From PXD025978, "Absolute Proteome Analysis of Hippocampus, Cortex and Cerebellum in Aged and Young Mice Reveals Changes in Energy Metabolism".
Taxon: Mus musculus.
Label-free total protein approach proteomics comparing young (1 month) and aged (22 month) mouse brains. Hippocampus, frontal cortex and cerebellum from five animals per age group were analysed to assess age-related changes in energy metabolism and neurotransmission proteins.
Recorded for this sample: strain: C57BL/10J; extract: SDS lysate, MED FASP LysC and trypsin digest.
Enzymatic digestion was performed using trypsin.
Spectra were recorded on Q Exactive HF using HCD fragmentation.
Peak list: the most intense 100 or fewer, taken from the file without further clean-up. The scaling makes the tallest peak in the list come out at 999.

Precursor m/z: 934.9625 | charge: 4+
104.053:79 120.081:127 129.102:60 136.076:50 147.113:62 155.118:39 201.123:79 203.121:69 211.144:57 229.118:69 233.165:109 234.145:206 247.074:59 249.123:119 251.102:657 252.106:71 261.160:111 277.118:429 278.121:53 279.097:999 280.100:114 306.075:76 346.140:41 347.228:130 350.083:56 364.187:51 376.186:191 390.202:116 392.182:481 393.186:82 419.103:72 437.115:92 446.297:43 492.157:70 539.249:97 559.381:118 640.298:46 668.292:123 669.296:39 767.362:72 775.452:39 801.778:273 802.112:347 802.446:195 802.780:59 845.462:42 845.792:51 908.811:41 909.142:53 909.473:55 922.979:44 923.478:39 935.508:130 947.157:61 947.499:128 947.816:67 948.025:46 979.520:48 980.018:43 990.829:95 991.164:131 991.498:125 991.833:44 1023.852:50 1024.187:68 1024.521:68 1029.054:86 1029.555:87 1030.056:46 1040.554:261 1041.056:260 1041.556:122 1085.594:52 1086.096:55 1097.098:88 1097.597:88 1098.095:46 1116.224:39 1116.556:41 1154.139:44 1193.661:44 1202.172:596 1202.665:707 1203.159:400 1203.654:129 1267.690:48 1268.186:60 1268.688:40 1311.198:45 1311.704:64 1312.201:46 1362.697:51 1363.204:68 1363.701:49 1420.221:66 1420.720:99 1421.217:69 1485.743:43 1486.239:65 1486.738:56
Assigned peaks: y1 147.11; y2 234.15; y3 347.23; y4 446.30; y5 559.38; y7 775.45; y18++ 1040.55; y19++ 1097.10; y21++ 1202.17; y21+++ 801.78; y22++ 1267.69; y22+++ 845.46; y23++ 1311.20; y24++ 1362.70; y24+++ 908.81; y25++ 1420.22; y25+++ 947.16; y26++ 1485.74; y26+++ 990.83; y27+++ 1023.85; b2 279.10; b3 392.18; b4 539.25; b5 668.29; b6 767.36; y1-H2O 129.10; y21-NH3++ 1193.66; a2 251.10; a3 364.19; a5 640.30; int(IS) 201.12; int(PL) 211.14; int(EV) 229.12; int(IF-CO) 233.17; int(MD) 247.07; int(FE-CO) 249.12; int(IF) 261.16; int(FE) 277.12; int(DCS) 306.08; int(MDC) 350.08; int(FEV) 376.19; int(IFE) 390.20; int(MDCS) 437.12; imm(M) 104.05; imm(F) 120.08; imm(Y) 136.08; a2 isotope 252.11; int(FE) isotope 278.12; b2 isotope 280.10; b3 isotope 393.19; b5 isotope 669.30; y21+++ isotope 802.11; y21+++ 2nd isotope 802.45; y21+++ 3rd isotope 802.78; y22+++ isotope 845.79; y24+++ isotope 909.14; y24+++ 2nd isotope 909.47; y25+++ isotope 947.50; y26+++ isotope 991.16; y26+++ 2nd isotope 991.50; y26+++ 3rd isotope 991.83; y27+++ isotope 1024.19; y27+++ 2nd isotope 1024.52; y18++ isotope 1041.06; y18++ 2nd isotope 1041.56; y19++ isotope 1097.60; y19++ 2nd isotope 1098.10; y21++ isotope 1202.67; y21++ 2nd isotope 1203.16; y21++ 3rd isotope 1203.65; y22++ isotope 1268.19; y22++ 2nd isotope 1268.69; y23++ isotope 1311.70; y23++ 2nd isotope 1312.20; y24++ isotope 1363.20; y24++ 2nd isotope 1363.70; y25++ isotope 1420.72; y25++ 2nd isotope 1421.22; y26++ isotope 1486.24; y26++ 2nd isotope 1486.74
Peptide: DYIFEVMDCSMPLIGEHQVEDRQLITDLVISK
Probability: 99%
Modifications: none
Backbone bonds with an ion: 18 of 31
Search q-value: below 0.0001
From protein: Synapsin-2 (Syn2, Q64332)
Residues: 383-414
Neutral mass: 3735.821 Da
Residues whose order the peaks leave open: D1-Y2, P12-L13, G15-I25, T26-D27